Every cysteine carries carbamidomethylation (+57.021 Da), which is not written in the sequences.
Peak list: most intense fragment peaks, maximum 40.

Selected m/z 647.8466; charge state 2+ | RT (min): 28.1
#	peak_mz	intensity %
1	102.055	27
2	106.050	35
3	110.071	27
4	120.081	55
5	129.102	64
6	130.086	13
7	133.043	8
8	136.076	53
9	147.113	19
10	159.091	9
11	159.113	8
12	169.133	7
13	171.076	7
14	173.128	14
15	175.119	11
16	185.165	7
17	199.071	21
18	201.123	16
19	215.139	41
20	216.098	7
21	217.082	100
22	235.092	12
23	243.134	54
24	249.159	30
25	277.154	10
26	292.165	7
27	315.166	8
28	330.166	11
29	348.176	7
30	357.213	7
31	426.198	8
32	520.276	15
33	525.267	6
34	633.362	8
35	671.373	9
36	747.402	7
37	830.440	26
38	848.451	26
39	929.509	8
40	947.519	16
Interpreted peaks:
- y1, 106.050
- y2, 235.092
- y3, 348.176
- b2, 277.154
- b4, 520.276
- b5, 633.362
- b6, 747.402
- b7, 848.451
- b8, 947.519
- y2-H2O, 217.082
- y3-H2O, 330.166
- b7-H2O, 830.440
- b8-H2O, 929.509
- a2, 249.159
- TV-CO internal, 173.128
- TV internal, 201.123
- LE-CO internal, 215.139
- NT internal, 216.098
- LE internal, 243.134
- YK internal, 292.165
- NTV internal, 315.166
- KDI internal, 357.213
- imm E, 102.055
- imm Y, 136.076
Peptide: IYKDINTVLES (confidence 99%)
PTMs: none | Elemental formula: C58H95N13O20 | Precursor error: -2.3 ppm | Backbone bonds with an ion: 8 of 10 | Source protein: 60S ribosomal protein L10, putative (PF3D7_1414300, Q8ILV2) | Residues: 209-219 | Precursor neutral mass: 1293.679 Da | Order taken from the database: I1-Y2, K3-D4

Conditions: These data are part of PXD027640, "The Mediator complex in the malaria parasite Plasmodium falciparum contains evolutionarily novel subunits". This one is from Plasmodium falciparum 3D7. Experimental condition: strain: 3D7; genotype: PfMed31 HA-tagged; treatment: bait: PfMed31-HA. Proteolytic enzyme: trypsin. The measurements were made on Q Exactive.